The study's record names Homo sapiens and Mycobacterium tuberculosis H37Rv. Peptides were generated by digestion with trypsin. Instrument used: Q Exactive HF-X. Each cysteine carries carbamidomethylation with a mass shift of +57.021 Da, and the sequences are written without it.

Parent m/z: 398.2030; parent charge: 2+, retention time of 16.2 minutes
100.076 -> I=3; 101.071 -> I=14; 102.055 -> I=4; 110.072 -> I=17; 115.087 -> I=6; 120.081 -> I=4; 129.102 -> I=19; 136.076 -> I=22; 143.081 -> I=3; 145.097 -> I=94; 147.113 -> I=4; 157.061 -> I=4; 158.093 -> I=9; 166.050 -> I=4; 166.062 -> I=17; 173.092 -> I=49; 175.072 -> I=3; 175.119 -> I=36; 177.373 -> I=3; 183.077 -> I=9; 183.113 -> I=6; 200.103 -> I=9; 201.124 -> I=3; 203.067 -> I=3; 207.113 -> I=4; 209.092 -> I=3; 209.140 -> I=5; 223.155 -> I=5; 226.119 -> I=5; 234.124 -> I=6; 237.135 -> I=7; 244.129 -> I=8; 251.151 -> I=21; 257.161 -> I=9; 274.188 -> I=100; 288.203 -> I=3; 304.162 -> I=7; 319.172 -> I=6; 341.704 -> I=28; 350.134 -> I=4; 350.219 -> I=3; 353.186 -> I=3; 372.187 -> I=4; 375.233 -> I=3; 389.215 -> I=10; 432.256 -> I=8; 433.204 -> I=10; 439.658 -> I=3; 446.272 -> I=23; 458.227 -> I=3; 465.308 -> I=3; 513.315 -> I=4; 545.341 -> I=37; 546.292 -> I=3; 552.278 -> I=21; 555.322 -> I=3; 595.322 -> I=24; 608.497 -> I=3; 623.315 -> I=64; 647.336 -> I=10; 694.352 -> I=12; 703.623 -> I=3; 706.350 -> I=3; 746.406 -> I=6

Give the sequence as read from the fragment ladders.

Given a precursor m/z of 398.2030 and a charge of 2+, the neutral mass equals 794.391 Da.

y series, C-terminal end first, starting from the mass of water plus a proton (19.018):
y1 175.119: +156.101 = R
y2 274.188: +99.069 = V
y3 389.215: +115.027 = D
y4 552.278: +163.063 = Y
y5 623.315: +71.037 = A
y6 694.352: +71.037 = A
Step from the last y ion to MH+: 101.05 = T

b ions, from the N-terminus, starting at a proton (1.007):
b2 173.092: +172.085 = a mass that would fit A + T
b3 244.129: +71.037 = A

This spectrum was matched to TAAYDVR, which has a computed mass of 794.392 Da.

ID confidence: secure
Identified fragments:
- 274.188: y2
- 145.097: a2
- 623.315: y5
- 173.092: b2
- 175.119: y1
- 136.076: imm(Y)
- 552.278: y4
- 694.352: y6
- 389.215: y3
- 158.093: y1-NH3
- 257.161: y2-NH3
- 244.129: b3
- 115.087: int. AA-CO
- 226.119: b3-H2O
- 350.134: int. AYD
- 372.187: y3-NH3
- 143.081: int. AA
Apparently also in the isolation window: IHVATVR (2+, m/z 398.24): b2 251.151, b3 350.219, y3 375.233, y4 446.272, y5 545.341